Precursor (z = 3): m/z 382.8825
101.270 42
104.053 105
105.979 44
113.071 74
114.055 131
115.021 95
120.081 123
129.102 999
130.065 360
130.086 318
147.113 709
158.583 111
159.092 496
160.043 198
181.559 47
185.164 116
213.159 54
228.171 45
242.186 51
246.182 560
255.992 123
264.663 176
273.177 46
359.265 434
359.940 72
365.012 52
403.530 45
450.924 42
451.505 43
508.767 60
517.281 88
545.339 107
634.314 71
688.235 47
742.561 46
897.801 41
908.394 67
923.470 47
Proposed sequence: LKMDNWIVK
Estimated confidence: high
Theoretical neutral mass: 1145.6267 Da; Explained intensity: 69%; Bond coverage: 6 of 8; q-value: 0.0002; Protein match: Outer-membrane lipoprotein LolB (lolB, P61321); Protein positions: 199-207; Organism: Escherichia coli; Observed mass: 1145.626 Da; Residues whose order the peaks leave open: M3-N5
Marked peaks:
mz,ion
104.053,imm M
129.102,y(1)-H2O
130.086,y(1)-NH3
147.113,y(1)
159.092,imm W
185.164,internal IV-CO
213.159,internal IV
228.171,y(2)-H2O
242.186,b(2)
246.182,y(2)
264.663,y(4)-NH3^2
273.177,y(4)^2
359.265,y(3)
508.767,y(8)-NH3^2
517.281,y(8)^2
545.339,y(4)

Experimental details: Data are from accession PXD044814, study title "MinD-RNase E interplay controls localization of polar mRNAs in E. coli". This sample is of Escherichia coli origin. Recorded for this sample: strain: chi1488 (minicell-producing); material: minicells (cell poles); extract: anti-GFP pull-down of MS2-GFP-bound RNA, on-bead tryptic digest. Protein digestion was performed with trypsin. Measured on Q Exactive Plus. Charge deconvolution was applied to those fragments whose charge was readable.